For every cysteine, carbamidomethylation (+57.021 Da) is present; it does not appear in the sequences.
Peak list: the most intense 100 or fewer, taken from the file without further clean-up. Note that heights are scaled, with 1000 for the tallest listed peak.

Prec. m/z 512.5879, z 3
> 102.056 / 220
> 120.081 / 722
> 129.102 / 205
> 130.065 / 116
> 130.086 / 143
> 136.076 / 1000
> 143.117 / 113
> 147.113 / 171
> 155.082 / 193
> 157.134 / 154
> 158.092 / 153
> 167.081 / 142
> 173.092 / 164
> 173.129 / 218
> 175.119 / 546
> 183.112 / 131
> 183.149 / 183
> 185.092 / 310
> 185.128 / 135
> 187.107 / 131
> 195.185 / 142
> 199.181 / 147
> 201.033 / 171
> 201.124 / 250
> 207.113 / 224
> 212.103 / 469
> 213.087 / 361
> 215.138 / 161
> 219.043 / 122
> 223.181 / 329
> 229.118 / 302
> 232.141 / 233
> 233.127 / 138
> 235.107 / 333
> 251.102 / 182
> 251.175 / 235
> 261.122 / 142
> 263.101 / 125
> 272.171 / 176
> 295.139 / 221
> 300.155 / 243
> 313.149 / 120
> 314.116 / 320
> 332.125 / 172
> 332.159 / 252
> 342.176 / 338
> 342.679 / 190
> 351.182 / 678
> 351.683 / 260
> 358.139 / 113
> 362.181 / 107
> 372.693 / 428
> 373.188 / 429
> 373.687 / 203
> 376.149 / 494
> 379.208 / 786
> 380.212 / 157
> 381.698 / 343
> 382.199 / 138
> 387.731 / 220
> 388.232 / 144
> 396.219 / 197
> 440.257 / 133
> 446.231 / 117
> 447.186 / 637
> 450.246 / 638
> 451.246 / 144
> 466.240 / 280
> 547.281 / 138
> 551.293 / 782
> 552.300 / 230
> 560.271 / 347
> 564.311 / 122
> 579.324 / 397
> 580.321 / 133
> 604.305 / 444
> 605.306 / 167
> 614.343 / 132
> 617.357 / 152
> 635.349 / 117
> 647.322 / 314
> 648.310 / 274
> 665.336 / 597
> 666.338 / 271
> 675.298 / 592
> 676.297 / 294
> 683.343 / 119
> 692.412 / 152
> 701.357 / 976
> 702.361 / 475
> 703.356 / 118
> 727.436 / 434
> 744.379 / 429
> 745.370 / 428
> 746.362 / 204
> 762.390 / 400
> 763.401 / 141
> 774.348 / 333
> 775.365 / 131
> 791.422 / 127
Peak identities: 175.12 y1 +R, 232.14 y2 +G, 379.21 y3 +F, 450.25 y4 +A, 551.29 y5 +T, 665.34 y6 +N, 762.39 y7 +P, 381.70 y7++, 213.09 b2 +DP, 376.15 b3 +Y, 447.19 b4 +A, 560.27 b5 +L, 675.30 b6 +D, 158.09 y1-NH3, 362.18 y3-NH3, 647.32 y6-H2O, 648.31 y6-NH3, 744.38 y7-H2O, 372.69 y7-H2O++, 373.19 y7-NH3++, 358.14 b3-H2O, 185.09 a2, 155.08 int. TA-H2O, 157.13 int. AL-CO, 173.09 int. TA, 185.13 int. AL, 201.12 int. LD-CO, 207.11 int. YA-CO, 212.10 int. PN, 229.12 int. LD, 233.13 int. PY-CO, 235.11 int. YA, 261.12 int. PY, 295.14 int. PNT-H2O, 300.16 int. ALD, 313.15 int. PNT, 332.16 int. PYA, 120.08 imm(F), 136.08 imm(Y), 373.69 y7-NH3++ isotope, 380.21 y3 isotope, 382.20 y7++ isotope, 451.25 y4 isotope, 552.30 y5 isotope, 666.34 y6 isotope, 676.30 b6 isotope
Sequence: DPYALDVPNTAFGR - 99%
Modifications: none | Explained intensity: 57% | Protein: Melanoma inhibitory activity protein 2 (MIA2, Q96PC5) | Residues: 1109-1122 | Observed mass: 1534.742 Da

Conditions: Organism(s): Homo sapiens. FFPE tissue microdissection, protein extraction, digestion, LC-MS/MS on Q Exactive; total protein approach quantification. Experimental condition: material: colorectal tissue, microdissected cells (FFPE); clinical group: adenoma. The protein sample was treated with trypsin for digestion. The fragmentation method was HCD.